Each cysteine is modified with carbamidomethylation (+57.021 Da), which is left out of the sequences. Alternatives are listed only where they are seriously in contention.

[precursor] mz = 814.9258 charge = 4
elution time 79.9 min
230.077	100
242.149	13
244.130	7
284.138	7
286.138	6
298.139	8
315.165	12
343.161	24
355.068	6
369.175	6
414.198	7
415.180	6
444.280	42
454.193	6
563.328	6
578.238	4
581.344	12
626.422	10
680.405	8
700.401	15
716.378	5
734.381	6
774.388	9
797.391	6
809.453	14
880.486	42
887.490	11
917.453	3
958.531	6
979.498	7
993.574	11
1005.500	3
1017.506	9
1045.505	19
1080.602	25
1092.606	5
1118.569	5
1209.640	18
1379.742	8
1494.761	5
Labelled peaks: 230.077 b2 | 242.149 internal-IAG | 286.138 internal-DGL | 315.165 a3 | 343.161 b3 | 414.198 b4 | 415.180 internal-DGLE | 444.280 y4 | 454.193 b5-NH3 | 563.328 y5-H2O | 581.344 y5 | 680.405 y6 | 809.453 y7 | 880.486 y8 | 993.574 y9 | 1080.602 y10 | 1209.640 y11 | 1379.742 y13 | 1494.761 y14
Candidate: DNIAGLVDFLKNPTTYDGLESIAEVHPSIK
Conf.: good, 90%
Close rivals: none
Chemical formula: C146H230N36O48
Precursor error: +2.4 ppm
Explained intensity: 70%
Backbone bonds with an ion: 13 of 29
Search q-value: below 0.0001
Measured neutral mass: 3255.674 Da

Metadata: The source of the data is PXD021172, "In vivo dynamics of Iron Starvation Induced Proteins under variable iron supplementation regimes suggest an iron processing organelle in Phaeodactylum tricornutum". Sample: Phaeodactylum tricornutum. Cells grown in Mf medium, then 3 days iron-deficient ± 1 µM Ga(III)-DFCH; sonication with digitonin, acetone precipitation, trypsin digestion, ZipTip desalting; nanoLC C18 50 cm, 2 h gradient, Q Exactive Plus, HCD Top20 DDA. Sample details: material: cells. Proteins were digested with trypsin. Run on Q Exactive Plus.